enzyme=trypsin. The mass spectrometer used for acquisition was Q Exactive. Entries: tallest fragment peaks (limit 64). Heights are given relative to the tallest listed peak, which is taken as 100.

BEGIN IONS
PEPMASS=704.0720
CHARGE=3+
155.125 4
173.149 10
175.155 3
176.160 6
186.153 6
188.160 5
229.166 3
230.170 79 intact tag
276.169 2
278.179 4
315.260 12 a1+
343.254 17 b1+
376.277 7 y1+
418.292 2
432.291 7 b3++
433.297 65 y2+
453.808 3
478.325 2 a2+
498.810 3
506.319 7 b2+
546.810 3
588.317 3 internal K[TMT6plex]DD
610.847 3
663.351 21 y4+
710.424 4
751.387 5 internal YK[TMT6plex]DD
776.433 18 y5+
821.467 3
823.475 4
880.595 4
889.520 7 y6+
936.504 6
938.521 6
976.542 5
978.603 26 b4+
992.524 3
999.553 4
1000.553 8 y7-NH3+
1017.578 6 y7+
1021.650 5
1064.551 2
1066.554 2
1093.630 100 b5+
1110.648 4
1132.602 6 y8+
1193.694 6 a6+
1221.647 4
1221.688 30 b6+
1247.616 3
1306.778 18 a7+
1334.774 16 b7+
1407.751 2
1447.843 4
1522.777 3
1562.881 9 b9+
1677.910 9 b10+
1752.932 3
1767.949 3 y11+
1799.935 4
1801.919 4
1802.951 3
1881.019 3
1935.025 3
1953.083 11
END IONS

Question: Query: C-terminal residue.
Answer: Lysine, K.

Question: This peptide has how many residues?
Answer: It has 12 residues.

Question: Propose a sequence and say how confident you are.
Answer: {"[TMT6plex]-LYK[TMT6plex]DDQLLDDGK[TMT6plex]": "99%"}

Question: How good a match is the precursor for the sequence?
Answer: Calculated m/z: 704.0715; error: +0.7 ppm.

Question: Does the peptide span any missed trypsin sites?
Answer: Missed sites: 1, after K3.

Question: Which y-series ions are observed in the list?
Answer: y1, y2, y4, y5, y6, y7, y8 and y11.